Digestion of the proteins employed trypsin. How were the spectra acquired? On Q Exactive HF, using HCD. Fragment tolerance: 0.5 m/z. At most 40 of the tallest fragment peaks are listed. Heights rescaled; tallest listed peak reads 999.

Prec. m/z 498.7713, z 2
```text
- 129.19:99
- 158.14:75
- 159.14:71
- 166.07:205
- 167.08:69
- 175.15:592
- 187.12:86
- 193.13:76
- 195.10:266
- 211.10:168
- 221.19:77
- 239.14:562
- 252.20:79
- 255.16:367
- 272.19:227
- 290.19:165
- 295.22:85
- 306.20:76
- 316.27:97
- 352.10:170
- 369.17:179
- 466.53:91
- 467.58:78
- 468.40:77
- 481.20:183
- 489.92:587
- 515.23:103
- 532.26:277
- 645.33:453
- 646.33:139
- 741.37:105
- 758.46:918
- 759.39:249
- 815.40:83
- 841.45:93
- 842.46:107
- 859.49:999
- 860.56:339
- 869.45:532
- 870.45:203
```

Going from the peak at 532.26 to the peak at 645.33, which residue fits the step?
The gap is 113.07, which matches leucine or isoleucine (L/I), residue mass 113.08.

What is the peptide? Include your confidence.
HTLLYGHR
Confidence: confident, 99%

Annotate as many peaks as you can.
158.14 (y1-NH3) | 175.15 (y1) | 211.10 (a2) | 221.19 (b2-H2O) | 239.14 (b2) | 295.22 (y2-NH3) | 352.10 (b3 or y3-NH3) | 369.17 (y3) | 489.92 (p-H2O 2+) | 515.23 (y4-NH3) | 532.26 (y4) | 645.33 (y5) | 646.33 (y5 iso1) | 741.37 (y6-NH3) | 758.46 (y6) | 759.39 (y6 iso1) | 841.45 (y7-H2O) | 842.46 (y7-NH3) | 859.49 (y7) | 860.56 (y7 iso1)

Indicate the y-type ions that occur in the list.
y1, y3, y4, y5, y6 and y7.

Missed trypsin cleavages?
There are none.

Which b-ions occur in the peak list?
b2.

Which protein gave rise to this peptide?
Galectin-8 (LGALS8, O00214), residues 122 to 129.